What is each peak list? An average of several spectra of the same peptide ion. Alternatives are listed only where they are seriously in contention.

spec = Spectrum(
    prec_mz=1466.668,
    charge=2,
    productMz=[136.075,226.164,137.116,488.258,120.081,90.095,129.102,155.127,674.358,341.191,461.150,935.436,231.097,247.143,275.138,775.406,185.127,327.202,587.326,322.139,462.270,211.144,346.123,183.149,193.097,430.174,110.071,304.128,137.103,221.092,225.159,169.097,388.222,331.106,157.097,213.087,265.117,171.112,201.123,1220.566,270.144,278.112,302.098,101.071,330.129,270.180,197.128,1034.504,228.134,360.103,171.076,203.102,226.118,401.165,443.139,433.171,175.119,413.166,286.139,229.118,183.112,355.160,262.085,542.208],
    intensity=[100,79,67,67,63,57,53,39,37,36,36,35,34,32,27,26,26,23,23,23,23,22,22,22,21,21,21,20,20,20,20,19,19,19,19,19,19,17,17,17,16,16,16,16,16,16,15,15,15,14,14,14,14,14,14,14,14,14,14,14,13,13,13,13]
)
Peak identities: y1 = 155.13; y2 = 226.16; y3 = 341.19; y4 = 488.26; y5 = 587.33; y6 = 674.36; y7 = 775.41; y8 = 935.44; y9 = 1034.50; y11 = 1220.57; b2 = 157.10; b3 = 270.18; b4 = 327.20; y1-H2O = 137.12; a2 = 129.10; internal GEV = 286.14; internal GYT-H2O = 304.13; internal GYT = 322.14; internal DDV = 330.13; internal TED = 346.12; internal EDD = 360.10; internal TEDD = 461.15; F immonium = 120.08; Y immonium = 136.08
Shortlist:
* GVLGYTEDDVVSTDFNGEVC[Carbamidomethyl]TSVFDAK[Label:13C(6)15N(2)] (confidence 0.99)
Modifications: carbamidomethylation on C20 and a heavy SILAC label on K27
Calculated monoisotopic mass: 2931.3211 Da
Species: Escherichia coli
Order not fixed by the main ion series: G1-V2, Y5-N16, G17-E18

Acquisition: The sample analysed here came from Escherichia coli. The method of fragmentation was HCD.